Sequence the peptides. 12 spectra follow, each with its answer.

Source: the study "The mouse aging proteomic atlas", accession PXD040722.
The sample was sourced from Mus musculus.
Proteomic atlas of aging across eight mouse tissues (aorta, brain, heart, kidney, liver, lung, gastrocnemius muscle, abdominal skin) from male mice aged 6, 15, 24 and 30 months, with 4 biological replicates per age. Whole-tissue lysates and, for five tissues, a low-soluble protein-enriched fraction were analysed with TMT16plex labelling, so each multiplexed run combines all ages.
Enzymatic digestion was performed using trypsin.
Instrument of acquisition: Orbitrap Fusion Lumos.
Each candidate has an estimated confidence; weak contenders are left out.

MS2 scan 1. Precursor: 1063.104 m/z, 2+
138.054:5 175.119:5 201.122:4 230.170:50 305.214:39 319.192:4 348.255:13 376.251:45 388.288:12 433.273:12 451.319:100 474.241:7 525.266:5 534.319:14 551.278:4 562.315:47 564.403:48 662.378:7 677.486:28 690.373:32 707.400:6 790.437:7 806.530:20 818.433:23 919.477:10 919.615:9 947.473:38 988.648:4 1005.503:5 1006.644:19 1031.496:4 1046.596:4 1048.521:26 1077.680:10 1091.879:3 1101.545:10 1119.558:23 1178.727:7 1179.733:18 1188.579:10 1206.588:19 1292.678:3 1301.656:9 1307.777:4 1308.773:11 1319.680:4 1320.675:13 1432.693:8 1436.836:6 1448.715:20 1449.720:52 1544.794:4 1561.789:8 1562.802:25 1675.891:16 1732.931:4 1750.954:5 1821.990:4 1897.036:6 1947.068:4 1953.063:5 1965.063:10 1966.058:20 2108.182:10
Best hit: [TMTpro]-AGEQQETASLELLK[TMTpro], 0.99
Modifications: a TMTpro tag on the N-terminus and a TMTpro tag on K14
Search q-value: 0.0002
Precursor neutral mass: 2124.193 Da
Labelled peaks: 201.122 (internal SL), 305.214 (whole tag), 348.255 (a1), 376.251 (b1), 433.273 (b2), 451.319 (y1), 534.319 (a3), 562.315 (b3), 564.403 (y2), 662.378 (a4), 677.486 (y3), 690.373 (b4), 790.437 (a5), 806.530 (y4), 818.433 (b5), 919.477 (a6), 919.615 (y5), 947.473 (b6), 1006.644 (y6), 1031.496 (b7-NH3), 1048.521 (b7), 1077.680 (y7), 1101.545 (b8-H2O), 1119.558 (b8), 1178.727 (y8), 1188.579 (b9-H2O), 1206.588 (b9), 1301.656 (b10-H2O), 1307.777 (y9), 1319.680 (b10), 1448.715 (b11), 1561.789 (b12), 1675.891 (y12-NH3), 1732.931 (y13-NH3)

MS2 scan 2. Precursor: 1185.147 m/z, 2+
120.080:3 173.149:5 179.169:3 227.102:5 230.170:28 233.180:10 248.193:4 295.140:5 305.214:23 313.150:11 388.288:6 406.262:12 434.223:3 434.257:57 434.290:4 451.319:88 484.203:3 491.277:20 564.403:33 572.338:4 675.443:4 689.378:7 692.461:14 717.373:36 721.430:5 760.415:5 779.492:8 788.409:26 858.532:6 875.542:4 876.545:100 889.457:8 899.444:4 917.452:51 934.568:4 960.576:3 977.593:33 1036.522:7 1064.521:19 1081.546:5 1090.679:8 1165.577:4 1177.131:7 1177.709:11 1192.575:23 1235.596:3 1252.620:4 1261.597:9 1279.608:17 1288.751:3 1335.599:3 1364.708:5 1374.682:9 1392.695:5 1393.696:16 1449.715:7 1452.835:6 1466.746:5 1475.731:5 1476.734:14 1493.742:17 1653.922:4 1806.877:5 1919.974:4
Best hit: [TMTpro]-EGPEAEFQSLTPSQIK[TMTpro], 0.99
Modifications: a TMTpro tag on the N-terminus and a TMTpro tag on K16
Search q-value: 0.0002
Precursor neutral mass: 2368.279 Da
Labelled peaks: 120.080 (Imm-F), 227.102 (internal PE), 295.140 (internal PSQ-H2O), 305.214 (whole tag), 313.150 (internal PSQ), 406.262 (a1), 434.257 (b1), 434.290 (y1-NH3), 451.319 (y1), 491.277 (b2), 564.403 (y2), 689.378 (a4), 692.461 (y3), 717.373 (b4), 760.415 (a5), 779.492 (y4), 788.409 (b5), 858.532 (y5-H2O), 876.545 (y5), 889.457 (a6), 899.444 (b6-H2O), 917.452 (b6), 960.576 (y6-NH3), 977.593 (y6), 1036.522 (a7), 1064.521 (b7), 1090.679 (y7), 1177.709 (y8), 1192.575 (b8), 1261.597 (b9-H2O), 1279.608 (b9), 1288.751 (y9-NH3), 1364.708 (a10), 1374.682 (b10-H2O), 1392.695 (b10), 1452.835 (y10), 1475.731 (b11-H2O), 1493.742 (b11)

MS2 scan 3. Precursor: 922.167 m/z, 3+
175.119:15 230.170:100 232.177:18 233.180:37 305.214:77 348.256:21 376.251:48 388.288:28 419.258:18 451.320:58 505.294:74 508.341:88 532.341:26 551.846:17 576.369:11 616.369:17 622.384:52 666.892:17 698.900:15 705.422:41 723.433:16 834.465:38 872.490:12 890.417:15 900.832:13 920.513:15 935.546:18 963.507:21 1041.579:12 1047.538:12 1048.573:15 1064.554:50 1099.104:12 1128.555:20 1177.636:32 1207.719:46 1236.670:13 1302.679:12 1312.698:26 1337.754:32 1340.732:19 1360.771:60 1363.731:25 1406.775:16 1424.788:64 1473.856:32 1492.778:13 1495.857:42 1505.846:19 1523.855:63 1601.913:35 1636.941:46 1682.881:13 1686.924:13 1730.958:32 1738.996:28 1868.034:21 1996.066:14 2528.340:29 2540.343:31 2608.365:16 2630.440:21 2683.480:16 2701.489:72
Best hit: [TMTpro]-AEVGK[TMTpro]DESVITEEM[Oxidation]NGK[TMTpro], 0.99
Modifications: a TMTpro tag on the N-terminus, a TMTpro tag on K5, oxidation on M14 and a TMTpro tag on K17
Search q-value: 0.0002
Precursor neutral mass: 2763.479 Da
Labelled peaks: 305.214 (whole tag), 348.256 (a1), 376.251 (b1), 451.320 (y1), 505.294 (b2), 508.341 (y2), 576.369 (a3), 622.384 (y3), 705.422 (y4-CH4SO), 834.465 (y5-CH4SO), 900.832 (p-CH4SO^3+), 963.507 (y6-CH4SO), 1064.554 (y7-CH4SO), 1128.555 (y7), 1177.636 (y8-CH4SO), 1337.754 (b7), 1363.731 (y10-CH4SO), 1406.775 (b8-H2O), 1424.788 (b8), 1492.778 (y11-CH4SO), 1495.857 (a9), 1505.846 (b9-H2O), 1523.855 (b9), 1636.941 (b10), 1996.066 (b13)

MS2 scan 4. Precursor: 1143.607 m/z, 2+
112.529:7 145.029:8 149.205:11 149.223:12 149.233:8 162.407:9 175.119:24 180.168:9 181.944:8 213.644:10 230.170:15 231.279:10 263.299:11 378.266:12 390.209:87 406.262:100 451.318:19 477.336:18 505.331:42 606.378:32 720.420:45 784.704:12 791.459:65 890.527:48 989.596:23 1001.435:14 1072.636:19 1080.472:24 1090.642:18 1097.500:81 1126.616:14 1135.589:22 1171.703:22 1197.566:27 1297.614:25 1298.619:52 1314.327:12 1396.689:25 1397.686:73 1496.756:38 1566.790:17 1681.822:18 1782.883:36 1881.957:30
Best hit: [TMTpro]-TVTNAVVTVPAYFNDSQR, 0.99
Modifications: a TMTpro tag on the N-terminus
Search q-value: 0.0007
Precursor neutral mass: 2285.199 Da
Labelled peaks: 175.119 (y1), 378.266 (a1), 390.209 (y3), 406.262 (b1), 477.336 (a2), 505.331 (b2), 606.378 (b3), 720.420 (b4), 791.459 (b5), 890.527 (b6), 989.596 (b7), 1072.636 (b8-H2O), 1080.472 (y9-NH3), 1090.642 (b8), 1097.500 (y9), 1171.703 (b9-H2O), 1297.614 (y11), 1396.689 (y12), 1566.790 (y14)

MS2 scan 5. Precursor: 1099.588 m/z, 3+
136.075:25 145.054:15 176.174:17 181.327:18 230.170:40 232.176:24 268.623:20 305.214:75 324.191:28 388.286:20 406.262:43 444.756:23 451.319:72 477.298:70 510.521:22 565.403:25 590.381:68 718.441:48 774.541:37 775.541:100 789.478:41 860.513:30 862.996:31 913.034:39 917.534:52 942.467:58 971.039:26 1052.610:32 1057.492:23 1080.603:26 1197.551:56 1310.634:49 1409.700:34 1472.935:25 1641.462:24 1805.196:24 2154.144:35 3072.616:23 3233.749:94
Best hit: [TMTpro]-TAIQAAGYPDK[TMTpro]VVIGM[Oxidation]DVAASEFYR, 0.90
Modifications: a TMTpro tag on the N-terminus, a TMTpro tag on K11 and oxidation on M16
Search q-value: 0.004
Precursor neutral mass: 3295.742 Da
Labelled peaks: 136.075 (Imm-Y), 305.214 (whole tag), 406.262 (b1), 477.298 (b2), 590.381 (b3), 718.441 (b4), 789.478 (b5), 860.513 (b6), 862.996 (b11^2+), 917.534 (b7), 942.467 (y8), 1052.610 (a8), 1057.492 (y9), 1080.603 (b8), 1197.551 (y11-CH4SO), 1310.634 (y12-CH4SO), 1409.700 (y13-CH4SO)

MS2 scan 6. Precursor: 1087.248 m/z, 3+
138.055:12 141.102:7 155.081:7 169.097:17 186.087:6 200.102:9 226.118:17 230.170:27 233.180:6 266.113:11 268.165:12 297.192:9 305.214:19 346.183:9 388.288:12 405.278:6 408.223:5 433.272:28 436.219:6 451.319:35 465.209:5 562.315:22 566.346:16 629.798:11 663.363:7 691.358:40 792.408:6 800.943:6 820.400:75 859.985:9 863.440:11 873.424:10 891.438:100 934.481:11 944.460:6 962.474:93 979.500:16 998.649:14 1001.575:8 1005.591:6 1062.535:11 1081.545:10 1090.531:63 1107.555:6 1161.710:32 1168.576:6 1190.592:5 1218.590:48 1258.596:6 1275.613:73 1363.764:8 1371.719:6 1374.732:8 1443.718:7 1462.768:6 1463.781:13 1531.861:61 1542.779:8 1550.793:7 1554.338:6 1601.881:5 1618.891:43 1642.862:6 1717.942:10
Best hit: [TMTpro]-QEEEAAQQGPAVVSPASDYK[TMTpro]DK[TMTpro], 0.99
Modifications: a TMTpro tag on the N-terminus, a TMTpro tag on K20 and a TMTpro tag on K22
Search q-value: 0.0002
Precursor neutral mass: 3258.722 Da
Labelled peaks: 141.102 (internal PA-CO), 155.081 (internal GP), 169.097 (internal PA), 186.087 (internal QG), 200.102 (internal AQ), 226.118 (internal GPA), 268.165 (internal PAV), 305.214 (whole tag), 405.278 (a1), 433.272 (b1), 451.319 (y1), 562.315 (b2), 566.346 (y2), 663.363 (a3), 691.358 (b3), 792.408 (a4), 800.943 (y9-H2O^2+), 820.400 (b4), 863.440 (a5), 873.424 (b5-H2O), 891.438 (b5), 934.481 (a6), 944.460 (b6-H2O), 962.474 (b6), 998.649 (y3), 1062.535 (a7), 1090.531 (b7), 1161.710 (y4), 1190.592 (a8), 1218.590 (b8), 1258.596 (b9-NH3), 1275.613 (b9), 1363.764 (y6), 1531.861 (y8), 1542.779 (b12), 1618.891 (y9)

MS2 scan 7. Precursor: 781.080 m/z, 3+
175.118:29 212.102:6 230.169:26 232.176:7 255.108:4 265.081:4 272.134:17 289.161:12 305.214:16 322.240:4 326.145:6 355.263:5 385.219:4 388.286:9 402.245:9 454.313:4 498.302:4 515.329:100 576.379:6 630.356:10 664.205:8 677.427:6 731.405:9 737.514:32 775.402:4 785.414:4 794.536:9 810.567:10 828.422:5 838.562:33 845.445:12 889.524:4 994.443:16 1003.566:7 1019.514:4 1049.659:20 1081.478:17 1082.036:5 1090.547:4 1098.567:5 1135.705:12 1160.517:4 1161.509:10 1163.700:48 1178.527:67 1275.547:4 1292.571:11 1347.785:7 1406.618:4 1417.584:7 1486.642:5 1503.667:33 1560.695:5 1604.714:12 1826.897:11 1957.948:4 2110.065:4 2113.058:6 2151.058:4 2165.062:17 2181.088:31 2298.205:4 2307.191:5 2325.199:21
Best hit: [+304.2071]-K[+304.2071]TPNNPSC[+45.9877]NTDLINR, 0.90
Precursor neutral mass: 2340.218 Da
Labelled peaks: 175.118 (y1), 212.102 (internal PN), 272.134 (y2-NH3), 289.161 (y2), 305.214 (whole tag), 326.145 (internal PNN), 385.219 (y3-NH3), 402.245 (y3), 498.302 (y4-NH3), 515.329 (y4), 630.356 (y5), 664.205 (internal PSC[+45.9877]NTD), 731.405 (y6), 737.514 (b1), 775.402 (p-NH3^3+), 810.567 (a2), 828.422 (y7-NH3), 838.562 (b2), 845.445 (y7), 994.443 (y8), 1049.659 (b4), 1081.478 (y9), 1135.705 (a5), 1160.517 (y10-H2O), 1161.509 (y10-NH3), 1163.700 (b5), 1178.527 (y10), 1275.547 (y11-NH3), 1292.571 (y11), 1347.785 (b7), 1406.618 (y12), 1486.642 (y13-NH3), 1503.667 (y13), 1604.714 (y14), 1826.897 (b11)

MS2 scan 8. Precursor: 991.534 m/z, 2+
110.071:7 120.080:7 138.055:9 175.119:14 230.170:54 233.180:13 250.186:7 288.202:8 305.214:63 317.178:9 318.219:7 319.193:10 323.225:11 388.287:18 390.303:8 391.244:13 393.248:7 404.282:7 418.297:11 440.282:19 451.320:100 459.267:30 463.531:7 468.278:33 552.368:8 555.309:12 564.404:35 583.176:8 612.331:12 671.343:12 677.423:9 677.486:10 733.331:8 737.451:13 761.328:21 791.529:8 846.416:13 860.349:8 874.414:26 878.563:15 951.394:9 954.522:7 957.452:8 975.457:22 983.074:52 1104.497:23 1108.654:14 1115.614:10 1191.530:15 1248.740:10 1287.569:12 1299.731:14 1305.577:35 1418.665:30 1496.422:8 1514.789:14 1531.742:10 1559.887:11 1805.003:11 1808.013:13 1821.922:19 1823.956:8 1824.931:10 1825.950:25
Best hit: [+304.2071]-YSGC[+45.9877]LTESNLIK[+304.2071], 0.90
Precursor neutral mass: 1981.053 Da
Labelled peaks: 305.214 (whole tag), 440.282 (a1), 451.320 (y1), 468.278 (b1), 555.309 (b2), 564.404 (y2), 612.331 (b3), 677.486 (y3), 733.331 (a4), 761.328 (b4), 791.529 (y4), 846.416 (a5), 874.414 (b5), 878.563 (y5), 957.452 (b6-H2O), 975.457 (b6), 1104.497 (b7), 1108.654 (y7), 1191.530 (b8), 1287.569 (b9-H2O), 1305.577 (b9), 1418.665 (b10), 1514.789 (y11), 1531.742 (b11)

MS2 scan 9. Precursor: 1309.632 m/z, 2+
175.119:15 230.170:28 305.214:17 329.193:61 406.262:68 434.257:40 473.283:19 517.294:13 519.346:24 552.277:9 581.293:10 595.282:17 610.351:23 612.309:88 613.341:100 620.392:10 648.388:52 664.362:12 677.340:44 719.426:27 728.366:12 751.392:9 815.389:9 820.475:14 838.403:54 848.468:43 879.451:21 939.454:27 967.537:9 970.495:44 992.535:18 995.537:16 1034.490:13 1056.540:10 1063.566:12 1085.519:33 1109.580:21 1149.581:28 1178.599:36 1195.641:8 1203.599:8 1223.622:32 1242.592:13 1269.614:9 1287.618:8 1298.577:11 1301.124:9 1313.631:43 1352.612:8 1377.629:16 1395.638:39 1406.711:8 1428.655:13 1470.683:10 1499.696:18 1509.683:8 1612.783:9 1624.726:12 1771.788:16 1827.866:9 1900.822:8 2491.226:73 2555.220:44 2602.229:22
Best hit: [+304.2071]-TLEAEFNNPC[+45.9877]PLTPEPGEGPR, 0.90
Precursor neutral mass: 2617.249 Da
Labelled peaks: 175.119 (y1), 305.214 (whole tag), 329.193 (y3), 406.262 (b1), 519.346 (b2), 595.282 (y6-NH3), 612.309 (y6), 620.392 (a3), 648.388 (b3), 719.426 (b4), 820.475 (a5), 838.403 (y8), 848.468 (b5), 939.454 (y9), 967.537 (a6), 995.537 (b6), 1109.580 (b7), 1149.581 (y11), 1223.622 (b8), 1298.577 (y12), 1301.124 (p-NH3^2+), 1377.629 (y13-H2O), 1395.638 (y13), 1509.683 (y14)

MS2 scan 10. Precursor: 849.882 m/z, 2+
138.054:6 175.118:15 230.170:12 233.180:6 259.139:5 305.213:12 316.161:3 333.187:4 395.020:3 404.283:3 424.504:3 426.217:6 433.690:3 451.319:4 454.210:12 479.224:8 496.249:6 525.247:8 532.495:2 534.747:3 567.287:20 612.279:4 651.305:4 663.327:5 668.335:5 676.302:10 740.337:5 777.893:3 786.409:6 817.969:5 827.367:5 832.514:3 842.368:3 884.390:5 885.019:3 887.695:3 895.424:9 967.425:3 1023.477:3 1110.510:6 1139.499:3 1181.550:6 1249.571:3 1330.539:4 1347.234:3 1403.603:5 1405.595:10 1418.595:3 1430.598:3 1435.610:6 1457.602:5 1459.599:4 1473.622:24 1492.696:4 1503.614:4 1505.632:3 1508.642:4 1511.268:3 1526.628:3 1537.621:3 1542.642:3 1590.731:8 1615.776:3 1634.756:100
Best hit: [+304.2071]-C[+45.9877]ASQSGM[+15.9949]TAYGTR, 0.90
Precursor neutral mass: 1697.749 Da
Labelled peaks: 175.118 (y1), 259.139 (y2-NH3), 305.213 (whole tag), 316.161 (y3-NH3), 333.187 (y3), 426.217 (a1), 454.210 (b1), 479.224 (y4-NH3), 496.249 (y4), 525.247 (b2), 567.287 (y5), 612.279 (b3), 651.305 (y6-NH3), 668.335 (y6), 740.337 (b4), 827.367 (b5), 884.390 (b6), 895.424 (y9-CH4SO), 967.425 (b7-CH4SO), 1023.477 (y10-CH4SO), 1110.510 (y11-CH4SO), 1181.550 (y12-CH4SO), 1405.595 (b11-H2O)

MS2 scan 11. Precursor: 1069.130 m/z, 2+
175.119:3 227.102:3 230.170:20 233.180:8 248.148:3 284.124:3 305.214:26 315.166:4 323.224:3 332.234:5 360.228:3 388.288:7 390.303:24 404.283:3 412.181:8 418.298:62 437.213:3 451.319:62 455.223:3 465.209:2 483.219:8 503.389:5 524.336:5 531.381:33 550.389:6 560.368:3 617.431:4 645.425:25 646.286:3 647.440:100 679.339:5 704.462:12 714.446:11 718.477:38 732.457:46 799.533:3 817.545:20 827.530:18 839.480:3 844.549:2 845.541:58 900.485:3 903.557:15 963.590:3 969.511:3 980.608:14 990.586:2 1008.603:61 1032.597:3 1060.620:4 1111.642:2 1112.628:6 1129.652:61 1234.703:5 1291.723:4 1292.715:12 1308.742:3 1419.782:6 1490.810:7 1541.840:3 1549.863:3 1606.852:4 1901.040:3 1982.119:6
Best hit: [TMTpro]-LINSLYPEGQAPVK[TMTpro], 0.99
Modifications: a TMTpro tag on the N-terminus and a TMTpro tag on K14
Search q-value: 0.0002
Precursor neutral mass: 2136.245 Da
Labelled peaks: 227.102 (internal PE), 284.124 (internal PEG), 305.214 (whole tag), 315.166 (internal INS), 390.303 (a1), 412.181 (internal PEGQ), 418.298 (b1), 451.319 (y1), 483.219 (internal PEGQA), 503.389 (a2), 531.381 (b2), 550.389 (y2), 617.431 (a3), 645.425 (b3), 647.440 (y3), 704.462 (a4), 714.446 (b4-H2O), 718.477 (y4), 732.457 (b4), 817.545 (a5), 827.530 (b5-H2O), 845.541 (b5), 903.557 (y6), 980.608 (a6), 990.586 (b6-H2O), 1008.603 (b6), 1032.597 (y7), 1060.620 (p-NH3^2+), 1111.642 (y8-H2O), 1112.628 (y8-NH3), 1129.652 (y8), 1234.703 (b8), 1291.723 (b9), 1292.715 (y9), 1419.782 (b10), 1490.810 (b11)

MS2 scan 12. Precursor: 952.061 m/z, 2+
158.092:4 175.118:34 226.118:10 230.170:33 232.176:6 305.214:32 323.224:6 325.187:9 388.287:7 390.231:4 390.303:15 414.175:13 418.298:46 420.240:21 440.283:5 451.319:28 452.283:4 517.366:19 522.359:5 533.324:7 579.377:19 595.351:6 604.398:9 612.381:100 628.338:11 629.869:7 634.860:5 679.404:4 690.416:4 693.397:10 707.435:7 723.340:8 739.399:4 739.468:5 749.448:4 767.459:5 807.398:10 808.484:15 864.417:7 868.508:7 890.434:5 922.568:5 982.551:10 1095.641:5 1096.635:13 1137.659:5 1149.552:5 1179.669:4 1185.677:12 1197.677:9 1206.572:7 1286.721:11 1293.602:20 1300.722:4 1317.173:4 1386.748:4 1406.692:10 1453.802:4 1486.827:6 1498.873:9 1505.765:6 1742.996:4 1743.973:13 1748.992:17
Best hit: [TMTpro]-LVSYTNLTQGAK[TMTpro], 0.99
Modifications: a TMTpro tag on the N-terminus and a TMTpro tag on K12
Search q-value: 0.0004
Precursor neutral mass: 1902.107 Da
Labelled peaks: 305.214 (whole tag), 390.303 (a1), 418.298 (b1), 451.319 (y1), 452.283 (y6-H2O^2+), 517.366 (b2), 522.359 (y2), 579.377 (y3), 604.398 (b3), 690.416 (y4-NH3), 707.435 (y4), 739.468 (a4), 749.448 (b4-H2O), 767.459 (b4), 808.484 (y5), 868.508 (b5), 982.551 (b6), 1095.641 (b7), 1386.748 (y10)